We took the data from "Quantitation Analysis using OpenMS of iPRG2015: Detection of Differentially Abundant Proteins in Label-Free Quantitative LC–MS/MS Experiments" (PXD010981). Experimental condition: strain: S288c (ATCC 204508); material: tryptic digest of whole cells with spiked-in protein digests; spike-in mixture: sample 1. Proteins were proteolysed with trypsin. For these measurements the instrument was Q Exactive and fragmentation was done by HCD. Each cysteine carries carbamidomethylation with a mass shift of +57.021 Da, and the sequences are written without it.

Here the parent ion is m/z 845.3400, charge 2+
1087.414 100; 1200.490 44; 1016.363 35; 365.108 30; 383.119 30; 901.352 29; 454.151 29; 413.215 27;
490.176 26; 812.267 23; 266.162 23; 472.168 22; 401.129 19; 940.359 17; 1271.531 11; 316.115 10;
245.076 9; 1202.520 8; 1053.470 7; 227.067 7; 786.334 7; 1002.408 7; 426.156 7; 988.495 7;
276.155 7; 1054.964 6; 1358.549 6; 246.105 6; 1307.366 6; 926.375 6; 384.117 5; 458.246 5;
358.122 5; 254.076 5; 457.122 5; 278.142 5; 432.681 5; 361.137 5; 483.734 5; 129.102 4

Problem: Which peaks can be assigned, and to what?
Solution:
y2	276.16
y3	413.22
y6	786.33
y7	901.35
y8	1016.36
y9	1087.41
y10	1200.49
y11	1271.53
y12	1358.55
b2	245.08
b5	490.18
b2-H2O	227.07
b4-H2O	401.13
b5-H2O	472.17
internal SSA	246.11
internal HK	266.16
internal DSSA	361.14

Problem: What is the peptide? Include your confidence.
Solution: EDSSAIADDDEEHKE (confidence 99%)

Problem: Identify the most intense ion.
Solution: m/z 1087.414, ion y9, the last 9 residues (ADDDEEHKE), charge 1+.

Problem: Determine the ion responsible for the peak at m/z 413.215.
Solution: The peak at m/z 413.215 is y3: the last 3 residues (HKE), charge 1+.

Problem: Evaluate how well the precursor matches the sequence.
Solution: The error is +0.3 ppm relative to the theoretical m/z of 845.3397.